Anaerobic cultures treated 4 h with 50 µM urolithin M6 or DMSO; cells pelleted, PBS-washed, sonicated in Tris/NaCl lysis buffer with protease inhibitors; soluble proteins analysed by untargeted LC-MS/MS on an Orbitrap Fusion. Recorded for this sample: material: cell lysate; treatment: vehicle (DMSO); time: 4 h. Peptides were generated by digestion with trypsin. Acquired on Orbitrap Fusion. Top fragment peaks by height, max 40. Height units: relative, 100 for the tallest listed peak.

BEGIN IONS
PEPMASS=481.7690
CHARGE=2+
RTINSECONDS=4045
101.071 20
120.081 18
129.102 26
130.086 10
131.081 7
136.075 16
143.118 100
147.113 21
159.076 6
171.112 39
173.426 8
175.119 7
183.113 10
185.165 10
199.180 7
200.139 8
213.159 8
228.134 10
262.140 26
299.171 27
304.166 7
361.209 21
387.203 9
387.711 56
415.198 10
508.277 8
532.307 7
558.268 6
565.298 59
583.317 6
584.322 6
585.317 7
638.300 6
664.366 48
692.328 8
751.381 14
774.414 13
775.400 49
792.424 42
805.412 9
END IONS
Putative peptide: AVQVGFVDK (confident, 99%)
Modifications: none
Precursor mass error: +0.2 ppm
Share of listed intensity explained: 79%
Backbone bonds with an ion: 7 of 8
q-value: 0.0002
Order not shown by the fragments: A1-V2
Interpreted peaks: Q immonium at 101.071 | F immonium at 120.081 | y1-H2O at 129.102 | y1-NH3 at 130.086 | a2 at 143.118 | y1 at 147.113 | b2 at 171.112 | VQ-CO internal at 200.139 | VQ internal at 228.134 | y2 at 262.140 | b3 at 299.171 | VGF internal at 304.166 | y3 at 361.209 | y7-H2O++ at 387.711 | y4 at 508.277 | y5 at 565.298 | b6-H2O at 584.322 | y6 at 664.366 | y7-H2O at 774.414 | y7-NH3 at 775.400 | y7 at 792.424